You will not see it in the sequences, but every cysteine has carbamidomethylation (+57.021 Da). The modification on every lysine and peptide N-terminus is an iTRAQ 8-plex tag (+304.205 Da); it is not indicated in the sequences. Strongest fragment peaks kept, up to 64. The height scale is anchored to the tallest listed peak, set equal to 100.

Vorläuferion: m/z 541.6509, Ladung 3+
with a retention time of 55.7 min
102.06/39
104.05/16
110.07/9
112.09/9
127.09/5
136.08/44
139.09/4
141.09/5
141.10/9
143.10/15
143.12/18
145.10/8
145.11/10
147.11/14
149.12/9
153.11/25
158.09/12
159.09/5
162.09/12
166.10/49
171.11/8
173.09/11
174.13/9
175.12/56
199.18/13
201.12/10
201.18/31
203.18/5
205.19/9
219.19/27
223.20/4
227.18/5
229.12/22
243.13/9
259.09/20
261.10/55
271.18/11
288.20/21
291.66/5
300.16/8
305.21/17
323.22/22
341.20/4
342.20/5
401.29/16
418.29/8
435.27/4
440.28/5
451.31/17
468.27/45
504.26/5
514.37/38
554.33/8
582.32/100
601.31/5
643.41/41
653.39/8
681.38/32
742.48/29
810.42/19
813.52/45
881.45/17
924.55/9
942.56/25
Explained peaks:
m/z 175.12: y1 +R
m/z 288.20: y2 +I
m/z 401.29: y3 +L
m/z 514.37: y4 +L
m/z 643.41: y5 +E
m/z 742.48: y6 +V
m/z 813.52: y7 +A
m/z 942.56: y8 +E
m/z 468.27: b1 +Y
m/z 582.32: b2 +N
m/z 681.38: b3 +V
m/z 810.42: b4 +E
m/z 158.09: y1-NH3
m/z 271.18: y2-NH3
m/z 924.55: y8-H2O
m/z 440.28: a1
m/z 554.33: a2
m/z 653.39: a3
m/z 143.12: int AV-CO
m/z 171.11: int AV
m/z 199.18: int LL-CO
m/z 201.12: int VE-CO
m/z 227.18: int LL
m/z 229.12: int VE
m/z 243.13: int EL
m/z 300.16: int VEA
m/z 342.20: int VEL
m/z 102.06: imm(E)
m/z 112.09: imm(R-NH3)
m/z 136.08: imm(Y)
m/z 305.21: cleaved tag
Assignment: YNVEAVELLIR
Match probability: 0.99
Elemental formula: C67[13C]7H123N18[15N]O21
Theoretical neutral mass: 1621.9346 Da
Matched intensity: 62%
Bonds covered: 10 of 10
Measured neutral mass: 1621.931 Da
Residues whose order the peaks leave open: none

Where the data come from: The protease here was trypsin. Measured on Q Exactive.